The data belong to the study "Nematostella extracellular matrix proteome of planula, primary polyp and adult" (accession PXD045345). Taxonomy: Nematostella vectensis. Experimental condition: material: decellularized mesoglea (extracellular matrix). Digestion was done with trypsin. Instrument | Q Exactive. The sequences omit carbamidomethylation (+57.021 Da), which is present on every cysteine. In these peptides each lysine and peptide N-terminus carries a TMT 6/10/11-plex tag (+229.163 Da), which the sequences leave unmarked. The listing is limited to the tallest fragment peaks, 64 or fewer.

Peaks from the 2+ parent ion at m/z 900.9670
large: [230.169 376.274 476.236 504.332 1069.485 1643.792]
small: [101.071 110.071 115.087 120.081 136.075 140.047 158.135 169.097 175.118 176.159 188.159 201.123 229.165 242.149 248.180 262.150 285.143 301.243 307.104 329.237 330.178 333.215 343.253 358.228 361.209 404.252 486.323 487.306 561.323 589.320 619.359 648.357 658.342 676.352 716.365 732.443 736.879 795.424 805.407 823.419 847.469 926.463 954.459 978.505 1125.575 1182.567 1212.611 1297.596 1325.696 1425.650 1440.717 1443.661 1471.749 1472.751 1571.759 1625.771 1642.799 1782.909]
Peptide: MDLSFMDIDQK
Confidence: 0.99
Modifications: only the fixed ones
Chemical formula: C73[13C]8H131N15[15N]2O24S2
Calculated monoisotopic mass: 1799.9203 Da
Precursor error: -0.5 ppm
Share of listed intensity explained: 71%
Backbone bonds with an ion: 10 of 10
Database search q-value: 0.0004
Source protein: Uncharacterized protein (NEMVEDRAFT_v1g94229, A7RUS9)
Protein positions: 193-203
Species: Nematostella vectensis
Neutral mass: 1799.919 Da
Stretches of unproven order: none
Explained peaks:
- y1, 376.274
- y2, 504.332
- y3, 619.359
- y4, 732.443
- y5, 847.469
- y6, 978.505
- y7, 1125.575
- y8, 1212.611
- y9, 1325.696
- y10, 1440.717
- b1, 361.209
- b2, 476.236
- b3, 589.320
- b4, 676.352
- b5, 823.419
- b6, 954.459
- b7, 1069.485
- b8, 1182.567
- b9, 1297.596
- b10, 1425.650
- y2-H2O, 486.323
- y2-NH3, 487.306
- b4-H2O, 658.342
- b5-H2O, 805.407
- a1, 333.215
- a3, 561.323
- a4, 648.357
- a5, 795.424
- a6, 926.463
- int. LS, 201.123
- Q immonium, 101.071
- F immonium, 120.081
- tag ion, 230.169